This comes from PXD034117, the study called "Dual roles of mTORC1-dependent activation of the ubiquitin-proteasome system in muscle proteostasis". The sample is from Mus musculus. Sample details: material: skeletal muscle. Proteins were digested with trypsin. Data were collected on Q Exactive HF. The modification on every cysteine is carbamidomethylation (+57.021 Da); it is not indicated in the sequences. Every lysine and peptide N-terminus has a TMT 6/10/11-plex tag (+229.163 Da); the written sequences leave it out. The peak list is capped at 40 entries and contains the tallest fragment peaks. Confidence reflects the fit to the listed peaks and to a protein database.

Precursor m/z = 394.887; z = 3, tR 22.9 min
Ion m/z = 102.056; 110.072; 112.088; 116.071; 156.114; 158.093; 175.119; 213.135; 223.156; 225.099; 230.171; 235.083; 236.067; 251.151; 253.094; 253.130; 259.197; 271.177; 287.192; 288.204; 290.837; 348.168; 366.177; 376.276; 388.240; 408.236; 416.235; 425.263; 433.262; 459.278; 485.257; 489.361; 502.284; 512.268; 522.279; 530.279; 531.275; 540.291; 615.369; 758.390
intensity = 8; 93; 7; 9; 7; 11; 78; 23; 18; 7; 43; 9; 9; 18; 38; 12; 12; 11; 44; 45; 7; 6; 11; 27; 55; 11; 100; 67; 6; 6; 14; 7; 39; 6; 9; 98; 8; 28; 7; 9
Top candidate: GENLDHLR (0.99)
Modifications: only the fixed ones | Molecular formula: C47[13C]4H84N15[15N]O16 | Monoisotopic mass: 1181.6356 Da | Bond coverage: 7 of 7 | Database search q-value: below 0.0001 | Protein match: Vesicle-associated membrane protein 8 (Vamp8, O70404) | Organism: Mus musculus | Order not fixed by the main ion series: none
Annotated peaks: y1 = 175.119; y2 = 288.204; y3 = 425.263; y3²⁺ = 213.135; y4 = 540.291; b1 = 287.192; b2 = 416.235; b3 = 530.279; b5 = 758.390; y1-NH3 = 158.093; y2-NH3 = 271.177; y3-NH3 = 408.236; y4-H2O = 522.279; b3-H2O = 512.268; a1 = 259.197; a2 = 388.240; a3 = 502.284; int HL-CO = 223.156; int DH-CO = 225.099; int HL = 251.151; int DH = 253.094; int LDH = 366.177; immonium E = 102.056; immonium H = 110.072; immonium R-NH3 = 112.088; tag ion = 230.171